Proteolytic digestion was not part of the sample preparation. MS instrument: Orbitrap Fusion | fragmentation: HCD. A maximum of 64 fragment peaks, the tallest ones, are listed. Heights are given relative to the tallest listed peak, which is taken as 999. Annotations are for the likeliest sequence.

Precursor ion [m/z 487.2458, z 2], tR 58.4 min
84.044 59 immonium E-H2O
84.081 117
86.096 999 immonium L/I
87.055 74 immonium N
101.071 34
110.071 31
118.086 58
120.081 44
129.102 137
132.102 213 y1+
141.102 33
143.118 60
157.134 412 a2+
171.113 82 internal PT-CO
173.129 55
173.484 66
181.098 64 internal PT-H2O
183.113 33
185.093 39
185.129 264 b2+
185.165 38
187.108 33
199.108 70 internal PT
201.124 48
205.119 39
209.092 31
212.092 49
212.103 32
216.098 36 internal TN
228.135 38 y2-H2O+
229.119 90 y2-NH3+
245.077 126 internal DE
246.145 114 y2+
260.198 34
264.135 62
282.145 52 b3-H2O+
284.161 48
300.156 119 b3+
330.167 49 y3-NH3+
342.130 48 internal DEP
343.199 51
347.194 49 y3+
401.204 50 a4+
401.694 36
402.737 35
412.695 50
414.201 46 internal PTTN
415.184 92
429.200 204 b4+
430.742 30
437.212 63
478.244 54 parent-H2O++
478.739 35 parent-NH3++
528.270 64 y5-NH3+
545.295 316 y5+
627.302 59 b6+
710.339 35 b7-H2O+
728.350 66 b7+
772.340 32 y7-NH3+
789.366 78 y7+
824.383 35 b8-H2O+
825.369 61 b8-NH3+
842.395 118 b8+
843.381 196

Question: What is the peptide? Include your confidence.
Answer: ALDEPTTNL
Reliability: very strong
Runners-up: none in contention

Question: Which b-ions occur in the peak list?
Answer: b2, b3, b4, b6, b7 and b8.

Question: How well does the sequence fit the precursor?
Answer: Calculated m/z: 487.2455; error: +0.7 ppm.

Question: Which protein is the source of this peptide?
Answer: DNA repair protein RAD50 (RAD50, Q92878), residues 1229 to 1237.